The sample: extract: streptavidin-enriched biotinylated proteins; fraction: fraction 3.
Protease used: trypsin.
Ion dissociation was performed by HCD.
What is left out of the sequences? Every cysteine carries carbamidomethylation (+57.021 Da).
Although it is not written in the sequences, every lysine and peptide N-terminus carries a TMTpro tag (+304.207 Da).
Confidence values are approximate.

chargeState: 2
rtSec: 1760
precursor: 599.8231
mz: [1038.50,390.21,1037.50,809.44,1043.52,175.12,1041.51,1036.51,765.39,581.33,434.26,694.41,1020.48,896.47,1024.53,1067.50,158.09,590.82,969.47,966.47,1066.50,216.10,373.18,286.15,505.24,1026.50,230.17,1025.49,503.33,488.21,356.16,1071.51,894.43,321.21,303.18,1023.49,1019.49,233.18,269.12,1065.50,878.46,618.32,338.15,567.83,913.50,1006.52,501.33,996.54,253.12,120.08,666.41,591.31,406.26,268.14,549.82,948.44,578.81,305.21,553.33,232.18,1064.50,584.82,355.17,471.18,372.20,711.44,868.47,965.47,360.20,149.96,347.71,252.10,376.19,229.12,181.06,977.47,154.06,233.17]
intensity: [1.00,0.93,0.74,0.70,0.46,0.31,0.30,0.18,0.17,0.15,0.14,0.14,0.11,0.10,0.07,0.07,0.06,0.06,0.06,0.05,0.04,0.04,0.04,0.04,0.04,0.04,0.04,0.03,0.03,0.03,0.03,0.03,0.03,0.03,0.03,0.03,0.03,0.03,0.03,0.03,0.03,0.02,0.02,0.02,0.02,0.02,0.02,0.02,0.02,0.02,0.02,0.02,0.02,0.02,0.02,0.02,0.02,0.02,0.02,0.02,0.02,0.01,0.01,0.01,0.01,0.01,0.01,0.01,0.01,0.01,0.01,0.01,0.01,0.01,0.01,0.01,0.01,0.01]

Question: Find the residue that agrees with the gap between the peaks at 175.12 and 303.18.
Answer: The gap is 128.06, which matches glutamine (Q), residue mass 128.06.

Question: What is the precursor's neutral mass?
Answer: Neutral mass = 2 × (m/z − 1.00728) = 1197.632 Da.

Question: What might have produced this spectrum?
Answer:
  EFIDSQR (99%)

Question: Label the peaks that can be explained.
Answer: 120.08 immonium F; 158.09 y1-NH3; 175.12 y1; 216.10 internal-SQ; 229.12 internal-ID; 253.12 y4++; 286.15 y2-NH3; 303.18 y2; 305.21 whole tag; 372.20 y3-H2O; 373.18 y3-NH3; 376.19 internal-FID; 390.21 y3; 406.26 a1; 434.26 b1; 488.21 y4-NH3; 505.24 y4; 553.33 a2; 581.33 b2; 590.82 precursor-H2O++; 591.31 precursor-NH3++; 618.32 y5; 666.41 a3; 694.41 b3; 765.39 y6; 809.44 b4; 868.47 a5; 878.46 b5-H2O; 896.47 b5; 996.54 a6; 1006.52 b6-H2O; 1024.53 b6

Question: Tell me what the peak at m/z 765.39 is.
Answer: The peak at m/z 765.39 comes from y6, that is, the last 6 residues (FIDSQR), charge 1+.

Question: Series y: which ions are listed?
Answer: y1, y2, y3, y4, y5 and y6.